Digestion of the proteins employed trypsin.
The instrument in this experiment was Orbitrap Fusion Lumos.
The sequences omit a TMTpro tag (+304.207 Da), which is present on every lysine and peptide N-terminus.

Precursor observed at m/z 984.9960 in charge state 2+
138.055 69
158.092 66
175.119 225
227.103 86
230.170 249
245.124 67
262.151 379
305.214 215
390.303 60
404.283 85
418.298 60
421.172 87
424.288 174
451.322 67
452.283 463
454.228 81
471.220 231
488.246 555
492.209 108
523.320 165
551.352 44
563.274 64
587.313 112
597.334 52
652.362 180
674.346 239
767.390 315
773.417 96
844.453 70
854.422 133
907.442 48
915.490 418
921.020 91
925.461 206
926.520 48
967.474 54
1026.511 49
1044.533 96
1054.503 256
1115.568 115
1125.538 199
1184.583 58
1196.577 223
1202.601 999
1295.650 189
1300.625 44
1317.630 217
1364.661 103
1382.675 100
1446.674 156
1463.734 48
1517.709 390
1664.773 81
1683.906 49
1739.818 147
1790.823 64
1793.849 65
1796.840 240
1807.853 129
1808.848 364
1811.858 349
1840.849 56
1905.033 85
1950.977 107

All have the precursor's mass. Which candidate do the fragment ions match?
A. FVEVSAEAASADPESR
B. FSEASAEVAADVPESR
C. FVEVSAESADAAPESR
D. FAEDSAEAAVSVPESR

Answer D: FAEDSAEAAVSVPESR.

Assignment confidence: secure, 99%
Ion assignments:
y1 +R: 175.119
y2 +S: 262.151
y4 +PE: 488.246
y5 +V: 587.313
y6 +S: 674.346
y7 +V: 773.417
y8 +A: 844.453
y9 +A: 915.490
y10 +E: 1044.533
y11 +A: 1115.568
y12 +S: 1202.601
y13 +D: 1317.630
y14 +E: 1446.674
y15 +A: 1517.709
b1 +F: 452.283
b2 +A: 523.320
b3 +E: 652.362
b4 +D: 767.390
b5 +S: 854.422
b6 +A: 925.461
b7 +E: 1054.503
b8 +A: 1125.538
b9 +A: 1196.577
b10 +V: 1295.650
b11 +S: 1382.675
y1-NH3: 158.092
y2-NH3: 245.124
y4-NH3: 471.220
y12-H2O: 1184.583
b6-H2O: 907.442
b11-H2O: 1364.661
b12-H2O: 1463.734
a1: 424.288
a7: 1026.511
int PE: 227.103
cleaved tag: 305.214